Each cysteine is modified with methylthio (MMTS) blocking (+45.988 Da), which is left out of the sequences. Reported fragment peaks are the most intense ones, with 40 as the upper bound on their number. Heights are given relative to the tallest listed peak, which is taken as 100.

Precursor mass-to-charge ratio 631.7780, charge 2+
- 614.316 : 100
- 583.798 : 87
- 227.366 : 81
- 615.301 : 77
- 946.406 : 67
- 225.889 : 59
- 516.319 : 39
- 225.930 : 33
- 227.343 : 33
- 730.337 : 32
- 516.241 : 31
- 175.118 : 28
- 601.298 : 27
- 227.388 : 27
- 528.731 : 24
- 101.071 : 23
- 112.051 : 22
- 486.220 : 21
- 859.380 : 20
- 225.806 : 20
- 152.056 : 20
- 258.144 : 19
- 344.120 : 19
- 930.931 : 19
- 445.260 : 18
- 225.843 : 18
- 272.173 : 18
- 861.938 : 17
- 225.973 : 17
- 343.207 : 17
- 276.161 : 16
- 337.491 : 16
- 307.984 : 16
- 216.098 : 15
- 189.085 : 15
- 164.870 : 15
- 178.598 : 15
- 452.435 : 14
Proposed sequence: TSQSEEEEAPR
Estimated probability: 99%
Other possibilities: -
Formula: C49H79N15O24 | Monoisotopic mass: 1261.5422 Da | Mass error: -0.6 ppm | Matched intensity: 23% | Bond coverage: 8 of 10 | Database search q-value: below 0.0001 | Neutral mass: 1261.541 Da | Order not fixed by the main ion series: T1-S2
Annotation:
imm Q	101.071
y1	175.118
b2	189.085
y2	272.173
y3	343.207
y9-H2O^2+	528.731
y5	601.298
y6	730.337
y7	859.380
y8	946.406

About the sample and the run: The biological material was derived from Homo sapiens. The sample: strain: HEK293T; material: whole-cell lysate; extract: none (whole-cell digest); pool: Control-PEROXO and HA-PEROXO cells combined, high pH fractionated. Proteolytic enzyme: trypsin. Run on Q Exactive HF-X.